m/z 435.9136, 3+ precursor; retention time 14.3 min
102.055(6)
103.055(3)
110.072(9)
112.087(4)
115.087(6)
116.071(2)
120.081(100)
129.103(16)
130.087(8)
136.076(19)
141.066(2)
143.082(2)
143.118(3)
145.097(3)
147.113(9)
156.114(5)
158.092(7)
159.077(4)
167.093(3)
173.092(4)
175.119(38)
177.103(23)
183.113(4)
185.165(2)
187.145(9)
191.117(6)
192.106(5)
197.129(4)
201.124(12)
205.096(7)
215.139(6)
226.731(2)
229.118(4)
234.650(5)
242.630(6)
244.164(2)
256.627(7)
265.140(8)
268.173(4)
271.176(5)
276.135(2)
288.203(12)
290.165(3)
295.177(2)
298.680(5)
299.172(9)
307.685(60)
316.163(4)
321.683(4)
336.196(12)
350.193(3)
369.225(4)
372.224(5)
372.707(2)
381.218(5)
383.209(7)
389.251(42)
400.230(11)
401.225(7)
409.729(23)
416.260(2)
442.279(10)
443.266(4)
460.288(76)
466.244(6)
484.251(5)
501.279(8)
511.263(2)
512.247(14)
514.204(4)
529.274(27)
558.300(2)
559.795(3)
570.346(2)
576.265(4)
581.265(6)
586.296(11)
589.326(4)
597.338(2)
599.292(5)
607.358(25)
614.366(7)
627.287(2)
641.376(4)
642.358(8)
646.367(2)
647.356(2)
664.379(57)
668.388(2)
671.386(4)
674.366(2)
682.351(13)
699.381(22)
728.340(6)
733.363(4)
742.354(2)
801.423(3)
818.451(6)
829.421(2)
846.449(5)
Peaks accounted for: 102.055 imm(E), 112.087 imm(R-NH3), 120.081 imm(F), 145.097 internal AT-CO, 158.092 y1-NH3+, 173.092 internal AT, 175.119 y1+, 177.103 internal GF-CO, 187.145 internal TI-CO, 192.106 b3-NH3++, 197.129 internal TI-H2O, 205.096 internal GF, 215.139 internal TI, 256.627 b4-NH3++, 265.140 b4++, 271.176 y2-NH3+, 276.135 internal GFA, 288.203 y2+, 295.177 y5-H2O++, 321.683 b5++, 350.193 b6++, 372.224 y3-NH3+, 383.209 b3-NH3+, 389.251 y3+, 400.230 b3+, 442.279 y4-H2O+, 443.266 y4-NH3+, 460.288 y4+, 501.279 a4+, 512.247 b4-NH3+, 529.274 b4+, 589.326 y10++, 607.358 y5+, 614.366 a5+, 642.358 b5+, 646.367 y6-H2O+, 647.356 y6-NH3+, 664.379 y6+, 671.386 a6+, 682.351 b6-NH3+, 699.381 b6+, 818.451 a7+, 829.421 b7-NH3+, 846.449 b7+
Matches:
* KRDEIGFATIR: confident
Modifications: none | Chemical formula: C57H96N18O17 | Monoisotopic mass: 1304.7201 Da | Error: -0.9 ppm | Share of listed intensity explained: 64% | Measured neutral mass: 1304.719 Da | Residues whose order the peaks leave open: R2-D3

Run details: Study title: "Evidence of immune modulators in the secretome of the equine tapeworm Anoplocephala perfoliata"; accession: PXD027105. Conditions of this sample: organism: Anoplocephala perfoliata; material: excretory-secretory products (culture supernatant of adult worms); medium: supplemented DMEM; time: 5 h in vitro maintenance. Digestion protease: trypsin. The spectra were recorded on Q Exactive HF.